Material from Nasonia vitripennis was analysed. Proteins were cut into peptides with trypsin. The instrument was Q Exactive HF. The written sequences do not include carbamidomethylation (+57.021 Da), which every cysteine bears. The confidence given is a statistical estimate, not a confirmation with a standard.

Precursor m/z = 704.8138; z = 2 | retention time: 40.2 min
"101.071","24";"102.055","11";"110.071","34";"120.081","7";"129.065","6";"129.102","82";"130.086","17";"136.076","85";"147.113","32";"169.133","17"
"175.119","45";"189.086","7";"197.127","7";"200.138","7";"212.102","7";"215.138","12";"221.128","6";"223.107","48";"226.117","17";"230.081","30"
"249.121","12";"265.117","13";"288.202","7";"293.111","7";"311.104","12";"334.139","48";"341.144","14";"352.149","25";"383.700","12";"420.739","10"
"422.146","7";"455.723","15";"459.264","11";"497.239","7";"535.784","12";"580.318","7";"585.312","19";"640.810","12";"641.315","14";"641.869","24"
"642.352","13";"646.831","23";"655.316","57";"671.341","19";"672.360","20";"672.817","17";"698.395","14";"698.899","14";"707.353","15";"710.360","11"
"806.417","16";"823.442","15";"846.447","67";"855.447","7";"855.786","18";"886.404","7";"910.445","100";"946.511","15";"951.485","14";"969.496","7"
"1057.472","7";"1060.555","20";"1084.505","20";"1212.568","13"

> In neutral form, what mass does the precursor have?
The neutral mass is 1407.613 Da, from (m/z − 1.00728) × 2.

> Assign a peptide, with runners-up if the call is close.
STYM[+15.9949]PM[+15.9949]TNYLR
How sure: confident, 99%

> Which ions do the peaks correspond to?
136.076: Imm-Y | 175.119: y1 | 189.086: b2 | 288.202: y2 | 334.139: b3-H2O | 352.149: b3 | 455.723: y7^2+ | 672.817: prec-CH4SO^2+ | 846.447: y7-CH4SO | 910.445: y7 | 1057.472: y8